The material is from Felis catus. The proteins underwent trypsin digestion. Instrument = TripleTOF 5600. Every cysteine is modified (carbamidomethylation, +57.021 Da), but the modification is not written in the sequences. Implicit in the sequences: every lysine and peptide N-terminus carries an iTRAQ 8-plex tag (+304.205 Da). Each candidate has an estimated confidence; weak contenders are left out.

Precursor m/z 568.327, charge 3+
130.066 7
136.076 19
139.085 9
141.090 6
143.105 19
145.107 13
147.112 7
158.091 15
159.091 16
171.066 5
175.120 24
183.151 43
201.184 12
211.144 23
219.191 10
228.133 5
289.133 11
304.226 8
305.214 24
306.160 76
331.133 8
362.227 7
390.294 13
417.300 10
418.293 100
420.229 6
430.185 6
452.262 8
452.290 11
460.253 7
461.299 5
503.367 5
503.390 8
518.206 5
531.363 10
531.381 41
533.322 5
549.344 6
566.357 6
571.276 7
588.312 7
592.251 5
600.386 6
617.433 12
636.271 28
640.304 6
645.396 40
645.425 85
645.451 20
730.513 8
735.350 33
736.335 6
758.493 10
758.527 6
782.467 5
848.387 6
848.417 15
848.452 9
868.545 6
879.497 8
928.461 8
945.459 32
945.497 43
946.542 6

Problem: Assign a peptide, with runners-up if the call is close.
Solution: LLNIPLVTNDMR
Reliability: confident, 99%

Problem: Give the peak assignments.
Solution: 418.29 = b1+ | 645.43 = b3+ | 306.16 = y2+ | 183.15 = internal IP-CO | 945.50 = y8+ | 531.38 = b2+ | 735.35 = y6+ | 636.27 = y5+ | 175.12 = y1+ | 305.21 = intact tag | 211.14 = internal IP | 848.42 = y7+ | 158.09 = y1-NH3+ | 390.29 = a1+ | 617.43 = a3+ | 289.13 = y2-NH3+ | 758.49 = b4+ | 503.39 = a2+ | 730.51 = a4+ | 928.46 = y8-NH3+ | 518.21 = y4-NH3+ | 228.13 = internal LN